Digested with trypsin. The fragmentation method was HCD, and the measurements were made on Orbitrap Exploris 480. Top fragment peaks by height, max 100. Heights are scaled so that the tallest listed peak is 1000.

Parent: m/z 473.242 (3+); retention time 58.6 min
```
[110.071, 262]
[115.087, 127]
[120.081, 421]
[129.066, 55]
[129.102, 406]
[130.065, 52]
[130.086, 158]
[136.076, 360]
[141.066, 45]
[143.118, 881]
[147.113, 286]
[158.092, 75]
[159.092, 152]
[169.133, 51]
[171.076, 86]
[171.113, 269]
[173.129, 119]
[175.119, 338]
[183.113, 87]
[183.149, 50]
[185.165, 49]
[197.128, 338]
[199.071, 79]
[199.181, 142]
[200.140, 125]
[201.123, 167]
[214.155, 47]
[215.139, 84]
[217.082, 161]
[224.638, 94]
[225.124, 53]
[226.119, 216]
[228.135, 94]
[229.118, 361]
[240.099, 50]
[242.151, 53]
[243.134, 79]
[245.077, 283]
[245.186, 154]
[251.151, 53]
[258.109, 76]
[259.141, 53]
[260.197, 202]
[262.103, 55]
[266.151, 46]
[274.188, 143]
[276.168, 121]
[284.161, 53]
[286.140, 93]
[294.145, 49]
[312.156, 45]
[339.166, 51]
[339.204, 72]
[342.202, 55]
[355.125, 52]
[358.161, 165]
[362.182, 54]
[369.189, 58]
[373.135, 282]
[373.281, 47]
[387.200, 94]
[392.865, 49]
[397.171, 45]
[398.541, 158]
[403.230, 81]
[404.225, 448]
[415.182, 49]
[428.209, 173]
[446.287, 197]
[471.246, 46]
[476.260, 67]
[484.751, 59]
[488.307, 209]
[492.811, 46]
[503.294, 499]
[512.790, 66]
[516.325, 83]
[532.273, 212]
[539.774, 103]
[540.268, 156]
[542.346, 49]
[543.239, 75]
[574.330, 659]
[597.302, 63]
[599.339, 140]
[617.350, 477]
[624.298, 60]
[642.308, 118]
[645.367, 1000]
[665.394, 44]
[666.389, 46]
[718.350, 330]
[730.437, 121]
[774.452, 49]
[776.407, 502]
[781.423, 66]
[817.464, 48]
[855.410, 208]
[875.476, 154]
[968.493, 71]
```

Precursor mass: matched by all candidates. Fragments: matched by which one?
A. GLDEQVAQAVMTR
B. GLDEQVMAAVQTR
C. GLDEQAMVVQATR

B. The counts of b and y ions that match are 10 for A, 13 for B and 9 for C.

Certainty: 99%
Matched peaks:
175.119 → y1
276.168 → y2
404.225 → y3
503.294 → y4
574.330 → y5
645.367 → y6
776.407 → y7
875.476 → y8
171.113 → b2
286.140 → b3
415.182 → b4
543.239 → b5
642.308 → b6
158.092 → y1-NH3
259.141 → y2-NH3
387.200 → y3-NH3
397.171 → b4-H2O
143.118 → a2
242.151 → int AAV
355.125 → int DEQ-H2O
358.161 → int LDE
373.135 → int DEQ